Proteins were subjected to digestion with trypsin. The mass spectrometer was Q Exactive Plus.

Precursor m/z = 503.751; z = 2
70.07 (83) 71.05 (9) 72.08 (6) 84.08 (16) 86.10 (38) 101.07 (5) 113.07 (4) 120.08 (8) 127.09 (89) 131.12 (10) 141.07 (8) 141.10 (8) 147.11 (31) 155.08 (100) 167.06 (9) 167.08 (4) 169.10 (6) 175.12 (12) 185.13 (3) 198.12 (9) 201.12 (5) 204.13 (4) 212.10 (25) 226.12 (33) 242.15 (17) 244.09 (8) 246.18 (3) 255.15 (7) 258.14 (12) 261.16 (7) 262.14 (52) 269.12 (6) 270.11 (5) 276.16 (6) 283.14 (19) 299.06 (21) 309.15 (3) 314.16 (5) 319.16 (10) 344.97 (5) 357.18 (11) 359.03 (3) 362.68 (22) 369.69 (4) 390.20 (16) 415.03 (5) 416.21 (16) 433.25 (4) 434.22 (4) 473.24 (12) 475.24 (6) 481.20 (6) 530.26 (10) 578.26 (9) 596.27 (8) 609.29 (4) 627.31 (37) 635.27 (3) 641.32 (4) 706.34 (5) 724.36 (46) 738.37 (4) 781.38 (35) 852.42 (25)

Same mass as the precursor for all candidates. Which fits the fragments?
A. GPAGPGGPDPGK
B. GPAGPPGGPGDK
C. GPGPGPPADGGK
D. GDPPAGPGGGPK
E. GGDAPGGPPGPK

Option B: GPAGPPGGPGDK. Series b and y, matched ions: 13 for A, 16 for B, 9 for C, 3 for D and 2 for E.

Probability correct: 99%
Assigned peaks: {"Imm-P": 70.07, "Imm-K-NH3": 84.08, "a2": 127.09, "int(PA-CO)": 141.10, "y1": 147.11, "b2": 155.08, "int(PA)": 169.10, "a3": 198.12, "int(PGG)": 212.10, "b3": 226.12, "a4": 255.15, "y2": 262.14, "int(GGPG)": 269.12, "int(PGD)": 270.11, "b4": 283.14, "int(GPPG)": 309.15, "y7++": 314.16, "y3": 319.16, "y8++": 362.68, "y4": 416.21, "y5": 473.24, "y11++": 475.24, "int(PGGPGD)": 481.20, "y6": 530.26, "y7-H2O": 609.29, "y7": 627.31, "y8": 724.36, "y9": 781.38, "y10": 852.42}